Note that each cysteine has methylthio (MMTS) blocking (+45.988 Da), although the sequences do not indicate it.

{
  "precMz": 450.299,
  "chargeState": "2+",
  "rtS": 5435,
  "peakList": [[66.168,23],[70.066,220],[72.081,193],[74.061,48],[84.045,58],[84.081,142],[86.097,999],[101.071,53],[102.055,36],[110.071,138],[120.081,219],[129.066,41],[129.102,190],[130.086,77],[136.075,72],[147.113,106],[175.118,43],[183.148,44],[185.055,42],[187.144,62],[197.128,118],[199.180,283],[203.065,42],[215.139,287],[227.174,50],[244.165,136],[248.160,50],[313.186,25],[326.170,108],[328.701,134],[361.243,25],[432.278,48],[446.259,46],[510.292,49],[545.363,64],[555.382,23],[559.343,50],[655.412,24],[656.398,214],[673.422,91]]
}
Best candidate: LIQIAITK
Confidence in the match: confident, 99%
Modified residues: none
Formula: C42H78N10O11
Matched intensity: 67%
Bond coverage: 6 of 7
Protein match: Stress response protein NST1 (NST1, P53935)
Observed mass: 898.583 Da
Order taken from the database: none
Annotated peaks:
74.061,imm. T
84.045,imm. Q-NH3
84.081,imm. K-NH3
86.097,imm. L/I
101.071,imm. Q
129.102,y1-H2O
130.086,y1-NH3
147.113,y1
187.144,IT-CO internal
197.128,IT-H2O internal
199.180,a2
215.139,IT internal
227.174,b2
248.160,y2
313.186,QIA internal
328.701,y6-NH3++
361.243,y3
432.278,y4
545.363,y5
655.412,y6-H2O
656.398,y6-NH3
673.422,y6

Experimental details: The biological material was derived from Saccharomyces cerevisiae. Recorded for this sample: material: whole cell lysate, affinity pulldown eluate; medium: YPD; time: mid-exponential phase. enzyme=trypsin. The peptides were measured on Q Exactive.